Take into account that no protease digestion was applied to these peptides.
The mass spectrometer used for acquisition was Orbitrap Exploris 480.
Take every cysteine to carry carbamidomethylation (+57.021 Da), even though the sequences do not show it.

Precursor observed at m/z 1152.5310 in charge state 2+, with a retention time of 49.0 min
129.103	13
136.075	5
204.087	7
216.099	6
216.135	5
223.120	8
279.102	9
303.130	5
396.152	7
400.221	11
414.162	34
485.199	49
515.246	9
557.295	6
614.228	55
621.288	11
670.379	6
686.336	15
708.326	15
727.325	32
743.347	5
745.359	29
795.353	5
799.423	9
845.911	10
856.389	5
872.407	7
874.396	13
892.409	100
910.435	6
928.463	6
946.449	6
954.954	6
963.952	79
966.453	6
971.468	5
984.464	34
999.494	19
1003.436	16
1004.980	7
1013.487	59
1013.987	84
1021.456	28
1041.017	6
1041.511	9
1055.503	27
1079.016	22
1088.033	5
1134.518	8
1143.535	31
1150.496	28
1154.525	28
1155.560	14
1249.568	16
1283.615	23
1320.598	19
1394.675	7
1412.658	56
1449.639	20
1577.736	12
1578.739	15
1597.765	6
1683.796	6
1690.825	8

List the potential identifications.
[-17.0265]-QSSQAELKEAVEEPSSKDVME
Estimated confidence: 0.99

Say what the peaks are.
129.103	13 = unknown
136.075	5 = unknown
204.087	7 = unknown
216.099	6 = int. SQ
216.135	5 = int. SK
223.120	8 = unknown
279.102	9 = y2
303.130	5 = int. SSQ
396.152	7 = b4-H2O
400.221	11 = int. PSSK
414.162	34 = b4
485.199	49 = b5
515.246	9 = int. PSSKD
557.295	6 = unknown
614.228	55 = unknown
621.288	11 = y5
670.379	6 = unknown
686.336	15 = unknown
708.326	15 = y6
727.325	32 = b7
743.347	5 = unknown
745.359	29 = unknown
795.353	5 = y7
799.423	9 = unknown
845.911	10 = y15^2
856.389	5 = unknown
872.407	7 = unknown
874.396	13 = y8-H2O
892.409	100 = y8
910.435	6 = y16^2
928.463	6 = unknown
946.449	6 = unknown
954.954	6 = b18-H2O^2
963.952	79 = b18^2
966.453	6 = b9-H2O
971.468	5 = unknown
984.464	34 = b9
999.494	19 = unknown
1003.436	16 = y9-H2O
1004.980	7 = b19-NH3^2
1013.487	59 = b19^2
1013.987	84 = b19^2+i
1021.456	28 = y9
1041.017	6 = unknown
1041.511	9 = unknown
1055.503	27 = b10
1079.016	22 = b20^2
1088.033	5 = unknown
1134.518	8 = unknown
1143.535	31 = p-H2O^2
1150.496	28 = y10
1154.525	28 = unknown
1155.560	14 = unknown
1249.568	16 = y11
1283.615	23 = b12
1320.598	19 = y12
1394.675	7 = unknown
1412.658	56 = b13
1449.639	20 = y13
1577.736	12 = y14
1578.739	15 = b15-H2O
1597.765	6 = unknown
1683.796	6 = unknown
1690.825	8 = y15

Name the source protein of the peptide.
Chromogranin-A (CHGA, P10645), residues 111 to 131.

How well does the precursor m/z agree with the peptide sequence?
Theoretical m/z = 1152.5310, thus error = 0.0 ppm.

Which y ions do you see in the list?
y2, y5, y6, y7, y8, y9, y10, y11, y12, y13, y14, y15 and y16.